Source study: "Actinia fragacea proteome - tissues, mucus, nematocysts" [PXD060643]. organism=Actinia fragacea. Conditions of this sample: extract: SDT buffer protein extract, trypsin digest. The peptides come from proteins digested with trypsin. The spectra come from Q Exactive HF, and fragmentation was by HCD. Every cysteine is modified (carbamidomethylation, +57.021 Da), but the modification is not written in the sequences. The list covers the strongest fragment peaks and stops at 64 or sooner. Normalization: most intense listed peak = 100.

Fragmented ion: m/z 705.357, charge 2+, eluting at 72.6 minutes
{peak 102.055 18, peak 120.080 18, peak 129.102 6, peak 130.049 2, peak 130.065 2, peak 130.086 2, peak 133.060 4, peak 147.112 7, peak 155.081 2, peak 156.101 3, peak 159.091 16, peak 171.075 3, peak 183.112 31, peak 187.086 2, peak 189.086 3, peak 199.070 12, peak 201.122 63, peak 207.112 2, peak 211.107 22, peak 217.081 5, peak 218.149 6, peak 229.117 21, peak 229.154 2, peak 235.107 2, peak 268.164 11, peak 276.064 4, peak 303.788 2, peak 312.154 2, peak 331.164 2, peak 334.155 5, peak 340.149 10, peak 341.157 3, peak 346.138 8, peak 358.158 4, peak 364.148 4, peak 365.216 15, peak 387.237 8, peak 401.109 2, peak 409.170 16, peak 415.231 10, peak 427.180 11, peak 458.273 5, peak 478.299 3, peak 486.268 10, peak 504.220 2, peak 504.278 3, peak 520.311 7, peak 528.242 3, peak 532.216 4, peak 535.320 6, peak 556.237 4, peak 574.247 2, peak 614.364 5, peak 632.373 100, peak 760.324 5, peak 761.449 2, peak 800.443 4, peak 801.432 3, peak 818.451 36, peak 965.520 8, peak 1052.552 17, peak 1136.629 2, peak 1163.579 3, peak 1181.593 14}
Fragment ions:
- y1 +K, 147.112
- y2 +A, 218.149
- y3 +F, 365.216
- y4 +L, 478.299
- y5 +G, 535.320
- y6 +P, 632.373
- y7 +W, 818.451
- y8 +F, 965.520
- y9 +S, 1052.552
- y10 +E, 1181.593
- b2 +EV, 229.117
- b3 +E, 358.158
- y1-H2O, 129.102
- y1-NH3, 130.086
- y7-NH3, 801.432
- y10-H2O, 1163.579
- b2-H2O, 211.107
- b3-H2O, 340.149
- b4-H2O, 427.180
- b5-H2O, 574.247
- b6-H2O, 760.324
- a1, 102.055
- a2, 201.122
- int. PG, 155.081
- int. ES-CO, 189.086
- int. ES-H2O, 199.070
- int. SF-CO, 207.112
- int. ES, 217.081
- int. SF, 235.107
- int. PGL, 268.164
- int. FW, 334.155
- int. WPG, 341.157
- int. ESF-H2O, 346.138
- int. ESF, 364.148
- int. PGLF, 415.231
- int. PGLFA, 486.268
- imm(F), 120.080
- imm(W), 159.091
Match: EVESFWPGLFAK [99%]
Modified residues: none
Monoisotopic mass: 1408.7027 Da
Cleavages seen: 10 of 11
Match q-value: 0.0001
Precursor neutral mass: 1408.699 Da